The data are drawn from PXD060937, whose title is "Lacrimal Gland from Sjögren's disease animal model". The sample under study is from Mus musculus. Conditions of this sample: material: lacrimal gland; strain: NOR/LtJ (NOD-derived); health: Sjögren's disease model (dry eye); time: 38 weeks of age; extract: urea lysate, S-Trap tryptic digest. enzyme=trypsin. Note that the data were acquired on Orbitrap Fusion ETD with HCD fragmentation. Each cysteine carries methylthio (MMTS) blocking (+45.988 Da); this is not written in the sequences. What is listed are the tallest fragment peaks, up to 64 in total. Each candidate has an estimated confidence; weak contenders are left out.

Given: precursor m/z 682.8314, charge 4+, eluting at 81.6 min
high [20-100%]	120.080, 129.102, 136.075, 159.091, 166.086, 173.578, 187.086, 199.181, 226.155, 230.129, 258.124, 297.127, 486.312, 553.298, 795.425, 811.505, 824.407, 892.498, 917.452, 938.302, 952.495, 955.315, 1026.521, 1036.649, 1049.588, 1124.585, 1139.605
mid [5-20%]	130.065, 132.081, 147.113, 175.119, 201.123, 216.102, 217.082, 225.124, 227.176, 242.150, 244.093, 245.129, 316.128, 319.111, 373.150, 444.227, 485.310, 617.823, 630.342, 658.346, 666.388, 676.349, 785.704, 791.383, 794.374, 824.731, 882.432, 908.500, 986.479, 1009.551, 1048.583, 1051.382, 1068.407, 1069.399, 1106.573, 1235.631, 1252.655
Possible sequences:
1. AWVWNTHADFADECPKPELLAIR	probable, 90%
Modified residues: only the fixed ones | Molecular formula: C124H182N32O34S2 | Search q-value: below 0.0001 | Source protein: Ran-specific GTPase-activating protein (Ranbp1, P34022) | Location: 119-141
Labelled peaks:
120.080 → imm F
159.091 → imm W
175.119 → y1
230.129 → a2
258.124 → b2
791.383 → y20 3+
811.505 → y7
824.407 → y14 2+
917.452 → y16 2+
1036.649 → y9
Looks chimeric with: IQDTIEITGTFK (2+, m/z 683.37): y1 147.113, b2 242.150, y5 553.298, y7 795.425, y9 1009.551, y10 1124.585